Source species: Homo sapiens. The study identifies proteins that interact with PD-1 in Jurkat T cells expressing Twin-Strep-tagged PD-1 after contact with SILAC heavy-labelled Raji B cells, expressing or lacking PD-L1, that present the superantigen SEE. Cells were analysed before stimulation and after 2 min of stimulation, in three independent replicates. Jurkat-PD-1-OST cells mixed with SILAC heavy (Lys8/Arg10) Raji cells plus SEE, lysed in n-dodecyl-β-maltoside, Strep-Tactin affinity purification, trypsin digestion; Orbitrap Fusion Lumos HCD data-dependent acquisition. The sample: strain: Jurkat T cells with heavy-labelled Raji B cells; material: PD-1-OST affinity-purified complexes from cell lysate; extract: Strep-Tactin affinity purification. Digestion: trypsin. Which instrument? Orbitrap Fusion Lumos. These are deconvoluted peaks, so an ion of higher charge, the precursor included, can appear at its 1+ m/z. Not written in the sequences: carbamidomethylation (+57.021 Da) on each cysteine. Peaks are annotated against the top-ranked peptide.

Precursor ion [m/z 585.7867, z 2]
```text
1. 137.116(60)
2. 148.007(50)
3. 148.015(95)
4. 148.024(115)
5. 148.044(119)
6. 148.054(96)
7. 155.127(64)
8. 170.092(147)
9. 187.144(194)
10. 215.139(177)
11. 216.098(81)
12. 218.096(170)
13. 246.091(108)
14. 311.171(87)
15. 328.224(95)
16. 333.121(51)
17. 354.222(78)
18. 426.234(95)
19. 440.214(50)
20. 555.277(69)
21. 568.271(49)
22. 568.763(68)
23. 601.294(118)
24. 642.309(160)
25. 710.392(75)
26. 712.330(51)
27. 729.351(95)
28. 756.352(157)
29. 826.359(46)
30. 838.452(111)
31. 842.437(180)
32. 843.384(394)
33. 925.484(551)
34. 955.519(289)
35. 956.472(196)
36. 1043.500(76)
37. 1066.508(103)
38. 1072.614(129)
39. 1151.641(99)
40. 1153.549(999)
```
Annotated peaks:
155.127,y1
354.222,y3
710.392,y6
838.452,y7
925.484,y8
246.091,b2
333.121,b3
137.116,y1-H2O
218.096,a2
Assignment: NMSQEQVAQK[Label:13C(6)15N(2)], probability 99%
Elemental formula: C40[13C]6H79N13[15N]2O18S
Calculated mass: 1169.5590 Da
Error: -0.1 ppm
Explained intensity: 21%
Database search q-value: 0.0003
Protein's organism: Homo sapiens
Neutral mass: 1169.559 Da
Stretches of unproven order: N1-M2, E5-V7, A8-Q9